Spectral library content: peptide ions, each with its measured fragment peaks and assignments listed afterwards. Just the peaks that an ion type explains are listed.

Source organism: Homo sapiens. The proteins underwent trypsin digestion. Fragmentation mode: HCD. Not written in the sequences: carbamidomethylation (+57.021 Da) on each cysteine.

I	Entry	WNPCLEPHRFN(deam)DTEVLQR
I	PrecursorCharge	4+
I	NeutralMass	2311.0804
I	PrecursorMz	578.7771
#m/z (Th)|Rel. Int. (%)|assignment
110.072|13|imm(H)
120.081|43|imm(F)
133.043|10|imm(C(cam))
159.092|100|imm(W)
175.119|27|y1
230.097|17|PC-CO internal
258.091|29|PC internal
284.102|37|b2-NH3
301.129|7|b2
303.180|14|y2
371.175|8|PCL internal
381.160|10|b3-NH3
403.163|7|CLE internal
416.264|23|y3
500.218|12|PCLE internal
515.333|23|y4
644.370|6|y5
671.322|13|y16+++
708.361|6|y11++
708.859|8|y11++ isotope
709.349|5|y17+++
745.420|22|y6
747.881|7|y12-H2O++
748.376|11|y12-NH3++
756.883|77|y12++
768.344|12|PHRFN(deam)D internal
812.889|12|y13-NH3++
821.404|16|y13++
860.457|9|y7
877.952|31|y14++
949.448|9|y15-NH3++
957.962|39|y15++
Estimated confidence: 90%

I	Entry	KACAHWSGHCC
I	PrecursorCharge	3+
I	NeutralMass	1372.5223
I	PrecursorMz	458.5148
#m/z (Th)|Rel. Int. (%)|assignment
110.071|100|imm(H)
133.043|38|imm(C(cam))
159.092|44|imm(W)
167.093|7|GH-CO internal
179.048|25|y1
181.109|4|AH-CO internal
183.111|4|b2-NH3
195.088|6|GH internal
204.079|4|AC-CO internal
209.103|5|AH internal
232.076|6|AC internal
282.119|9|SGH internal
298.097|3|HC internal
321.068|11|y2-H2O
339.079|31|y2
343.143|4|b3-NH3
369.137|6|CAH internal
431.204|5|b4
440.693|3|b8-H2O++
442.149|4|SGHC internal
468.197|6|HWSG internal
472.171|7|y7++
476.138|11|y3
533.161|7|y4
540.272|6|a5
551.240|6|b5-NH3
568.269|13|b5
587.700|3|y9++
620.191|16|y5
623.221|7|y10++
806.269|15|y6
943.336|5|y7
Estimated confidence: 99%